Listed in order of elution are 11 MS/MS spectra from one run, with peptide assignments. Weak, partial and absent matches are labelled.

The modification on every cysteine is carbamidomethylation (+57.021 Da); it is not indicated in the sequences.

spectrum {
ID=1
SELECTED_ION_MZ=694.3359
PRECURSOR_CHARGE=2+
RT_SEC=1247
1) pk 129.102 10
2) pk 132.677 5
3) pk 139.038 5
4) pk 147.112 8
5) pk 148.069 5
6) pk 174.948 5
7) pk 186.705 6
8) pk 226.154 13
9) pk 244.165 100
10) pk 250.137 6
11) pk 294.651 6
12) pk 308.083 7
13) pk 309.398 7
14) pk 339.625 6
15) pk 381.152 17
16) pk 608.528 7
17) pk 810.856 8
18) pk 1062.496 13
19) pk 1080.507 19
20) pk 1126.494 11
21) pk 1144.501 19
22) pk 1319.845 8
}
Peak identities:
| m/z | ion |
|---|---|
| 147.112 | y1 +K |
| 244.165 | y2 +P |
| 381.152 | b3 +ENH |
| 1144.501 | b9 |
| 129.102 | y1-H2O |
| 226.154 | y2-H2O |
| 1080.507 | b9-CH4SO |
| 1126.494 | b9-H2O |
Likeliest peptide: ENHLM(+15.99)KPYDPK
Chance of being right: 90%
PTMs: oxidation on M5
Explained intensity: 68%
Observed mass: 1386.657 Da

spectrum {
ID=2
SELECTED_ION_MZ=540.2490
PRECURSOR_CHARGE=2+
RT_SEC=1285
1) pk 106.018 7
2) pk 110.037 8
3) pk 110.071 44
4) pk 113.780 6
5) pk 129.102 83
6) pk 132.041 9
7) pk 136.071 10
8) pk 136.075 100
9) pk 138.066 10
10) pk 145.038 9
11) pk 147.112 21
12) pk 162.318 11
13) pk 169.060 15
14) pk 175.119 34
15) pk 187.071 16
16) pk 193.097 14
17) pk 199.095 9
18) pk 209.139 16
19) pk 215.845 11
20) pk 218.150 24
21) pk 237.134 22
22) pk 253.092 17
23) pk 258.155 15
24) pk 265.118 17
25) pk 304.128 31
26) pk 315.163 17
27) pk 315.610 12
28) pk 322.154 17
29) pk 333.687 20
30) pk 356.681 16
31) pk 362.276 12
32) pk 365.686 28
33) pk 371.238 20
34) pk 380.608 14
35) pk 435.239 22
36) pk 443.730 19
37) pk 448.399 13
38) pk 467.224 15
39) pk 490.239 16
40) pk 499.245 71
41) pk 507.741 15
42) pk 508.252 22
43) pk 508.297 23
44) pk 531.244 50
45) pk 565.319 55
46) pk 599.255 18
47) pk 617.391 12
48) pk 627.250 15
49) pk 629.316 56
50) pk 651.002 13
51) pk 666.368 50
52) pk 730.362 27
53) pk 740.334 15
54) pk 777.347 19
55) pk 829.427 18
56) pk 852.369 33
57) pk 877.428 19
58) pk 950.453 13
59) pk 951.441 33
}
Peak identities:
| m/z | ion |
|---|---|
| 175.119 | y1 +R |
| 322.154 | y2 +M(+15.99) |
| 435.239 | y3 +L |
| 629.316 | y5 +GH |
| 315.163 | y5²⁺ |
| 730.362 | y6 +T |
| 365.686 | y6²⁺ |
| 950.453 | y8 +GY |
| 187.071 | b2 +EG |
| 258.155 | y2-CH4SO |
| 371.238 | y3-CH4SO |
| 508.297 | y4-CH4SO |
| 565.319 | y5-CH4SO |
| 666.368 | y6-CH4SO |
| 333.687 | y6-CH4SO²⁺ |
| 356.681 | y6-H2O²⁺ |
| 829.427 | y7-CH4SO |
| 169.060 | b2-H2O |
| 627.250 | b6-H2O |
| 740.334 | b7-H2O |
| 508.252 | parent-CH4SO²⁺ |
| 531.244 | parent-H2O²⁺ |
| 110.071 | immonium H |
| 136.075 | immonium Y |
Likeliest peptide: EGYTGHLM(+15.99)R
Chance of being right: 99%
PTMs: oxidation on M8
Explained intensity: 52%
Observed mass: 1078.483 Da

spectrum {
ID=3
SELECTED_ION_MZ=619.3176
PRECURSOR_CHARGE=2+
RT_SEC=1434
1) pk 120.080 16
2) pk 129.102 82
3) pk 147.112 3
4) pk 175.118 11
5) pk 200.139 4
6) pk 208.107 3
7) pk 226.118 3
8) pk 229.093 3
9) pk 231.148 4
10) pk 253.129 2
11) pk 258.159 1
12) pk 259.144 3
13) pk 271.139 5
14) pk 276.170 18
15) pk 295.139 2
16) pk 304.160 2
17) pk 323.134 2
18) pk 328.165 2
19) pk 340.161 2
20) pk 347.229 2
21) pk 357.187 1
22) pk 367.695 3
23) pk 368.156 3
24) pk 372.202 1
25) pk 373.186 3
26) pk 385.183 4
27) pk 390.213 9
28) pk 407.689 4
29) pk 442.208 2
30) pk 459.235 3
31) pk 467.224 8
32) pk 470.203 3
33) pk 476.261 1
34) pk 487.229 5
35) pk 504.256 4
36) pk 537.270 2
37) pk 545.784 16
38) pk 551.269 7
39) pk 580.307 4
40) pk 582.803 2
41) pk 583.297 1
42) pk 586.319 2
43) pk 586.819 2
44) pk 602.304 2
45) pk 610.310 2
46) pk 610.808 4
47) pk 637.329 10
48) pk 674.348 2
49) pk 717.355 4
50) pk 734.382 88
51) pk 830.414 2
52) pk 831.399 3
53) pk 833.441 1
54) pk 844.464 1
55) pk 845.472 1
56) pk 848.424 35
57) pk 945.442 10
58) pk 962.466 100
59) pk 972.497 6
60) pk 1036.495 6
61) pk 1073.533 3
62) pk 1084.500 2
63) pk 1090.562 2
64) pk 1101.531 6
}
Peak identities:
| m/z | ion |
|---|---|
| 175.118 | y1 +R |
| 304.160 | y2 +E |
| 467.224 | y3 +Y |
| 580.307 | y4 +L |
| 637.329 | y5 +G |
| 734.382 | y6 +P |
| 367.695 | y6²⁺ |
| 848.424 | y7 +N |
| 962.466 | y8 +N |
| 1090.562 | y9 +K |
| 545.784 | y9²⁺ |
| 276.170 | b2 +FK |
| 390.213 | b3 +N |
| 504.256 | b4 +N |
| 717.355 | y6-NH3 |
| 830.414 | y7-H2O |
| 831.399 | y7-NH3 |
| 945.442 | y8-NH3 |
| 1073.533 | y9-NH3 |
| 537.270 | y9-NH3²⁺ |
| 258.159 | b2-H2O |
| 259.144 | b2-NH3 |
| 372.202 | b3-H2O |
| 373.186 | b3-NH3 |
| 487.229 | b4-NH3 |
| 583.297 | b5-H2O |
| 476.261 | a4 |
| 610.310 | parent-H2O²⁺ |
| 610.808 | parent-NH3²⁺ |
| 229.093 | int. NN |
| 357.187 | int. KNN |
| 120.080 | immonium F |
Likeliest peptide: FKNNPGLYER
Chance of being right: 99%
PTMs: none
Explained intensity: 68%
Observed mass: 1236.621 Da

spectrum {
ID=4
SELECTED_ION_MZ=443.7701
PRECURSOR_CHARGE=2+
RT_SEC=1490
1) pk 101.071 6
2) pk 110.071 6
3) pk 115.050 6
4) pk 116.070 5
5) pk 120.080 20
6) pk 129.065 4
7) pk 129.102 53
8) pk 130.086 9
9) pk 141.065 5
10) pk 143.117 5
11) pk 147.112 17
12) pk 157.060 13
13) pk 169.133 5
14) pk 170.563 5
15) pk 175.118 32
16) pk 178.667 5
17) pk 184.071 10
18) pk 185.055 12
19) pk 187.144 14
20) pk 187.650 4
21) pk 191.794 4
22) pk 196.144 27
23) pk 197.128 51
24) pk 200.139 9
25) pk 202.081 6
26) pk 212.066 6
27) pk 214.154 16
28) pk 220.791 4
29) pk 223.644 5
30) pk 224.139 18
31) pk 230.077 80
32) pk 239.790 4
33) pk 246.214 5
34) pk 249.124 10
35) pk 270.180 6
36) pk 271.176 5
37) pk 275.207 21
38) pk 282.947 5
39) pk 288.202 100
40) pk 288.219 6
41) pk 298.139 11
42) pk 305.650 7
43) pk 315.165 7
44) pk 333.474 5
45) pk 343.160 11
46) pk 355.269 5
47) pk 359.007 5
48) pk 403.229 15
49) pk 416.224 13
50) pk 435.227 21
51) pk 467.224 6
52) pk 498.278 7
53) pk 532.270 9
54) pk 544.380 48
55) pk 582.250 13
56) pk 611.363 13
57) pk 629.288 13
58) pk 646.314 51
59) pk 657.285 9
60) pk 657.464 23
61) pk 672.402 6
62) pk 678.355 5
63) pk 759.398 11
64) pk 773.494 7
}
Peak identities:
| m/z | ion |
|---|---|
| 147.112 | y1 +K |
| 544.380 | y5 |
| 657.464 | y6 +I |
| 230.077 | b2 +ND |
| 343.160 | b3 +I |
| 129.102 | y1-H2O |
| 130.086 | y1-NH3 |
| 212.066 | b2-H2O |
| 202.081 | a2 |
| 315.165 | a3 |
| 270.180 | int. VLG |
Likeliest peptide: NDIKVLGK
Chance of being right: 70%
Observed mass: 885.526 Da
Probable co-eluting peptide: QLNEDLR [z=2] - y1 175.118, y2 288.202, y3 403.229, y4 532.270, y5 646.314, y6 759.398

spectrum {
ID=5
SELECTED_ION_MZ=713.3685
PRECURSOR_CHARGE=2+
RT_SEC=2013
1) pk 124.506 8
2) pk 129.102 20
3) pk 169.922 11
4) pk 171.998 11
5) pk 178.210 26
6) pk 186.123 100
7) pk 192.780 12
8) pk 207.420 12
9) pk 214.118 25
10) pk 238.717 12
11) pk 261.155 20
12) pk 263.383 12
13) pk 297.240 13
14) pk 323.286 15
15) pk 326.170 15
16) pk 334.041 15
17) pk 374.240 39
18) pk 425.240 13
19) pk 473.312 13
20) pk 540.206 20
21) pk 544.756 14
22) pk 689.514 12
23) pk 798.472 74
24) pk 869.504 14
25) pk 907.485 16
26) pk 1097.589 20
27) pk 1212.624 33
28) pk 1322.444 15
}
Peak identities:
| m/z | ion |
|---|---|
| 261.155 | y2 +NK |
| 374.240 | y3 +L |
| 473.312 | y4 +V |
| 798.472 | y7 +PDL |
| 869.504 | y8 +A |
| 1097.589 | y10 +NN |
| 1212.624 | y11 +D |
| 214.118 | b2 +NV |
| 129.102 | y1-H2O |
| 540.206 | b5-NH3 |
| 186.123 | a2 |
| 326.170 | int. PDL |
| 425.240 | int. PDLV |
Likeliest peptide: NVDNNAPDLVLNK
Chance of being right: 99%
PTMs: none
Explained intensity: 66%
Observed mass: 1424.722 Da

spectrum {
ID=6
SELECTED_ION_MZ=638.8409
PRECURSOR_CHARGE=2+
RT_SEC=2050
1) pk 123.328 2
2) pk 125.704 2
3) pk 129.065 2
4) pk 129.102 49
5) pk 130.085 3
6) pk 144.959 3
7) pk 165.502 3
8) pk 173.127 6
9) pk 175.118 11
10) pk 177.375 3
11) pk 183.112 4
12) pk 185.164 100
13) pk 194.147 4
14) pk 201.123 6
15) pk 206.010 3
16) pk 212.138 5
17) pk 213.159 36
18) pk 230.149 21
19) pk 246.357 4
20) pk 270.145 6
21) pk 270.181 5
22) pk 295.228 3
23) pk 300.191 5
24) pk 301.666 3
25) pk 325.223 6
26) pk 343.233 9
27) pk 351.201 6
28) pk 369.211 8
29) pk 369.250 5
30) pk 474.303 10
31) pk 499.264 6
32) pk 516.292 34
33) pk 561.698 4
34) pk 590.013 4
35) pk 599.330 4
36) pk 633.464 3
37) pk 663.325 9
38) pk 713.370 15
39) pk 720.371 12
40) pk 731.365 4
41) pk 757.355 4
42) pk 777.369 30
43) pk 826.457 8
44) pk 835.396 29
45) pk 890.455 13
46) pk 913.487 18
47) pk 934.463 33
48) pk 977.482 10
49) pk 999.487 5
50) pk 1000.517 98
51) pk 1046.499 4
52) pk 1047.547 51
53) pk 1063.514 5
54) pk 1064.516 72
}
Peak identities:
| m/z | ion |
|---|---|
| 175.118 | y1 +R |
| 516.292 | y4 +PPF |
| 663.325 | y5 +M(+15.99) |
| 777.369 | y6 +N |
| 890.455 | y7 +I |
| 977.482 | y8 +S |
| 1064.516 | y9 +S |
| 213.159 | b2 +VI |
| 300.191 | b3 +S |
| 499.264 | y4-NH3 |
| 599.330 | y5-CH4SO |
| 713.370 | y6-CH4SO |
| 826.457 | y7-CH4SO |
| 913.487 | y8-CH4SO |
| 1000.517 | y9-CH4SO |
| 1046.499 | y9-H2O |
| 369.211 | b4-H2O |
| 185.164 | a2 |
| 173.127 | int. IS-CO |
| 183.112 | int. IS-H2O |
| 201.123 | int. IS |
Likeliest peptide: VISSINM(+15.99)PPFR
Chance of being right: 90%
PTMs: oxidation on M7
Explained intensity: 61%
Observed mass: 1275.667 Da
Probable co-eluting peptide: TKLVDMDLSVR [z=2] - b2 230.149, b3 343.233, y4 474.303, y6 720.371, y7 835.396, y8 934.463, y9 1047.547

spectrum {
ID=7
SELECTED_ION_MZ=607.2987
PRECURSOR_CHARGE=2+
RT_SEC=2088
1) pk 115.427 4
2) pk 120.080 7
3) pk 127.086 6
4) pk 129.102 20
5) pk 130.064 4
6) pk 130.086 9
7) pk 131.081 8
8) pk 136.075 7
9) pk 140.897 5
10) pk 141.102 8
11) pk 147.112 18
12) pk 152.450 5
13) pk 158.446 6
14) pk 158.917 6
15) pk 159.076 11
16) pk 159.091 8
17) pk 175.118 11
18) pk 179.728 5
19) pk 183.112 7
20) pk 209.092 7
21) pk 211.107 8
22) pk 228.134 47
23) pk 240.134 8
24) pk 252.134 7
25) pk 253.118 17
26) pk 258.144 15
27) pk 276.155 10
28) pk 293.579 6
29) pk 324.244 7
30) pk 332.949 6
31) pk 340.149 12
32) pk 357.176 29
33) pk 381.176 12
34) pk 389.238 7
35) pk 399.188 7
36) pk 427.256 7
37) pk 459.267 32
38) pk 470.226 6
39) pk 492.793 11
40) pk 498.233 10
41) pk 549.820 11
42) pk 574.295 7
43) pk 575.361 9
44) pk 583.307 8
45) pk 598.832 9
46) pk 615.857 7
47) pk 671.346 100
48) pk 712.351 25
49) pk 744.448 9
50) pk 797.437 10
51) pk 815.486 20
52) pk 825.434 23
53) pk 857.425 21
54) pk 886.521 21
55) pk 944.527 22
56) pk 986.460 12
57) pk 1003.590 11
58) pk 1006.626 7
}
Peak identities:
| m/z | ion |
|---|---|
| 175.118 | y1 +R |
| 459.267 | y4 +GLN |
| 574.295 | y5 +D |
| 671.346 | y6 +P |
| 857.425 | y7 +W |
| 986.460 | y8 +E |
| 228.134 | b2 +LN |
| 357.176 | b3 +E |
| 211.107 | b2-NH3 |
| 340.149 | b3-NH3 |
| 159.091 | immonium W |
Likeliest peptide: LNEWPDGLNR
Chance of being right: 99%
PTMs: none
Explained intensity: 38%
Observed mass: 1212.583 Da

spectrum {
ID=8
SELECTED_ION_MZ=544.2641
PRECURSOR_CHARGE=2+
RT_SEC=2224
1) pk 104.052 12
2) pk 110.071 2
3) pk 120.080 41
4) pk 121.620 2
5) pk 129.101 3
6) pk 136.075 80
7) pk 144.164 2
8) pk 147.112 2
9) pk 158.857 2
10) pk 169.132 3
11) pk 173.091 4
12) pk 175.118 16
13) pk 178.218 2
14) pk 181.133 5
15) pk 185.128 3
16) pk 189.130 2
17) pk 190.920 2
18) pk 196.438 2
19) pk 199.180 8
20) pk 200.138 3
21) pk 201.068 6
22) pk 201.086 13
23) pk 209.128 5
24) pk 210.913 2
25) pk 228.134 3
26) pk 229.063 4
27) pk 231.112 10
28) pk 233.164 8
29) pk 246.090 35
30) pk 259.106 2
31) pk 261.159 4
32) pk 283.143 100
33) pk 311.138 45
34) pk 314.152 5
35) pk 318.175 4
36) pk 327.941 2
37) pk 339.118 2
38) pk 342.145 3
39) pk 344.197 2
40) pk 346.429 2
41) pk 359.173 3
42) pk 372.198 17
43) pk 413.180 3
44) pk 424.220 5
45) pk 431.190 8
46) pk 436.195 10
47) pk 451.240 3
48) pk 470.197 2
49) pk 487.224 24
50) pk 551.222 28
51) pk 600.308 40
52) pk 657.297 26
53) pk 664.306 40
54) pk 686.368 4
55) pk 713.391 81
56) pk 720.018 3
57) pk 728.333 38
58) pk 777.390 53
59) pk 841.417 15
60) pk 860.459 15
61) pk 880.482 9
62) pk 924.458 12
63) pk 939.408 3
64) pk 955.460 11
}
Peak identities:
| m/z | ion |
|---|---|
| 175.118 | y1 +R |
| 436.195 | y3 +NM(+15.99) |
| 551.222 | y4 +D |
| 664.306 | y5 +L |
| 777.390 | y6 +L |
| 924.458 | y7 +F |
| 311.138 | b2 +YF |
| 424.220 | b3 +L |
| 372.198 | y3-CH4SO |
| 487.224 | y4-CH4SO |
| 600.308 | y5-CH4SO |
| 713.391 | y6-CH4SO |
| 860.459 | y7-CH4SO |
| 283.143 | a2 |
| 233.164 | int. FL-CO |
| 261.159 | int. FL |
| 104.052 | immonium M |
| 120.080 | immonium F |
| 136.075 | immonium Y |
Likeliest peptide: YFLLDNM(+15.99)R
Chance of being right: 99%
PTMs: oxidation on M7
Explained intensity: 70%
Observed mass: 1086.514 Da
Probable co-eluting peptide: MNIAGFYDR [z=2] - b2 246.090, b3 359.173, y5 657.297, y6 728.333, y7 841.417, y8 955.460

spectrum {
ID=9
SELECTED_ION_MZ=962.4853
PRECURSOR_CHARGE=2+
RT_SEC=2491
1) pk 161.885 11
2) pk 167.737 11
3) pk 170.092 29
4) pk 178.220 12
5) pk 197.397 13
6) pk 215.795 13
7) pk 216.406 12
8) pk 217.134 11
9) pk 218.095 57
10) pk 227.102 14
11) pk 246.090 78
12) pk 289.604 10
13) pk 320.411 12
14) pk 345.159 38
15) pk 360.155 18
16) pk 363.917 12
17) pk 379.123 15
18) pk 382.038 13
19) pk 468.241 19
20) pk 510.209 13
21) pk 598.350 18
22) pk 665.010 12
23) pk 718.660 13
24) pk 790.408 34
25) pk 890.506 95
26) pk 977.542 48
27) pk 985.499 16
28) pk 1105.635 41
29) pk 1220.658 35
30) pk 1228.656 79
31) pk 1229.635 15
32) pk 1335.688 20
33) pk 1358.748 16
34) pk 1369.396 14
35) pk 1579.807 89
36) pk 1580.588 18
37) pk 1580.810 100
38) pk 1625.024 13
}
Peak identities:
| m/z | ion |
|---|---|
| 890.506 | y8 |
| 977.542 | y9 +S |
| 1105.635 | y10 +K |
| 1220.658 | y11 +D |
| 1335.688 | y12 +D |
| 1579.807 | y14 +PF |
| 790.408 | y14²⁺ |
| 246.090 | b2 +NM |
| 345.159 | b3 +V |
| 218.095 | a2 |
| 360.155 | int. PFD |
| 1580.810 | y14 iso1 |
Likeliest peptide: NMVPFDDKSPFITSGIR
Chance of being right: 90%
PTMs: none
Explained intensity: 60%
Observed mass: 1922.956 Da

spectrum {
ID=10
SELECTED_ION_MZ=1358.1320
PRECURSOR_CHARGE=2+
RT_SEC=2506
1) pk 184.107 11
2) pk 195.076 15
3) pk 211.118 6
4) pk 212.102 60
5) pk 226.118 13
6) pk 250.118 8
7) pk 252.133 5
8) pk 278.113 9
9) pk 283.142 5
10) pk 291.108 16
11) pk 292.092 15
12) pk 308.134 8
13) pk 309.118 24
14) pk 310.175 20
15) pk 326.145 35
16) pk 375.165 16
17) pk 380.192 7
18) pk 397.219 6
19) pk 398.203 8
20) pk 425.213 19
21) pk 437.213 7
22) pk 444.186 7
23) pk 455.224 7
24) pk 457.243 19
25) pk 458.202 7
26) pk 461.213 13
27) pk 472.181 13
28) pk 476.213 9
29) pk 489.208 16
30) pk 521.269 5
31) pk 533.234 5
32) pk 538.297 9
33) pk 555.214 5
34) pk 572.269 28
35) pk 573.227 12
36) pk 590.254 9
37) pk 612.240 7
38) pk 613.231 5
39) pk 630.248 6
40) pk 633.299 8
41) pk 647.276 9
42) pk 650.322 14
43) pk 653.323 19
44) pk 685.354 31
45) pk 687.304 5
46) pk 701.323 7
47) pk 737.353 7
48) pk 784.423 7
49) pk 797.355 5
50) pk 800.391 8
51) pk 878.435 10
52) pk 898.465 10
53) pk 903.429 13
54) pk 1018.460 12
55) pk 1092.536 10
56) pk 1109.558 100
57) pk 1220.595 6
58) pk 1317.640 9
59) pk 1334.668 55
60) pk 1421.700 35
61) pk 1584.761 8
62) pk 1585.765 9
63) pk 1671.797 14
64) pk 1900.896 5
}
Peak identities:
| m/z | ion |
|---|---|
| 310.175 | y2 +YK |
| 457.243 | y3 +F |
| 572.269 | y4 +D |
| 685.354 | y5 +I |
| 784.423 | y6 +V |
| 898.465 | y7 +N |
| 1109.558 | y9 +PN |
| 1334.668 | y11 +PQ |
| 1421.700 | y12 +S |
| 1584.761 | y13 +Y |
| 1671.797 | y14 +S |
| 1900.896 | y16 +TQ |
| 212.102 | b2 +NP |
| 326.145 | b3 +N |
| 489.208 | b4 +Y |
| 590.254 | b5 +T |
| 647.276 | b6 +G |
| 1092.536 | y9-NH3 |
| 1220.595 | y10-NH3 |
| 1317.640 | y11-NH3 |
| 195.076 | b2-NH3 |
| 308.134 | b3-H2O |
| 309.118 | b3-NH3 |
| 472.181 | b4-NH3 |
| 573.227 | b5-NH3 |
| 630.248 | b6-NH3 |
| 797.355 | b8-H2O |
| 184.107 | a2 |
| 461.213 | a4 |
| 226.118 | int. PQ |
| 250.118 | int. NY-CO |
| 278.113 | int. NY |
| 375.165 | int. PNY |
| 398.203 | int. PATQ |
| 425.213 | int. PNNV |
| 437.213 | int. PQPN |
| 476.213 | int. PNYT |
| 533.234 | int. PNYTG |
| 538.297 | int. PNNVI |
| 650.322 | int. PQPNNV |
| 653.323 | int. PNNVID |
| 1585.765 | y13 iso1 |
Likeliest peptide: NPNYTGPATQSYSPQPNNVIDFYK
Chance of being right: 99%
PTMs: none
Explained intensity: 81%
Observed mass: 2714.249 Da

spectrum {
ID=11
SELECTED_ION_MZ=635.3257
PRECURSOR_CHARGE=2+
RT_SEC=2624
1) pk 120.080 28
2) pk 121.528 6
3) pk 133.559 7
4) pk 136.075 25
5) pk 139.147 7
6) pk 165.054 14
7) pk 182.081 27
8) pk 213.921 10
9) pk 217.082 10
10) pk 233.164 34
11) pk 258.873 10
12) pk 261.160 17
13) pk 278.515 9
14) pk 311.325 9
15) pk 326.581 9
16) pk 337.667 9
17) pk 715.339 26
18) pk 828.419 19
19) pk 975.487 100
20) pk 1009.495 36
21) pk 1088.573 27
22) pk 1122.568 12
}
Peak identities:
| m/z | ion |
|---|---|
| 182.081 | y1 +Y |
| 1009.495 | y8 |
| 1122.568 | y9 +L |
| 261.160 | b2 +FL |
| 975.487 | b8 |
| 1088.573 | b9 +L |
| 233.164 | a2 |
| 217.082 | int. TD |
| 120.080 | immonium F |
| 136.075 | immonium Y |
Likeliest peptide: FLNLRTDDLY
Chance of being right: 90%
PTMs: none
Explained intensity: 70%
Observed mass: 1268.637 Da

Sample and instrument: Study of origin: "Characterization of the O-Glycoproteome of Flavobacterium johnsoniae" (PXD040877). The sample comes from Flavobacterium johnsoniae UW101. The sample: strain: UW101; extract: SDS-PAGE gel bands, trypsin digest. Protein digestion was performed with trypsin. Instrument | Orbitrap Fusion Lumos.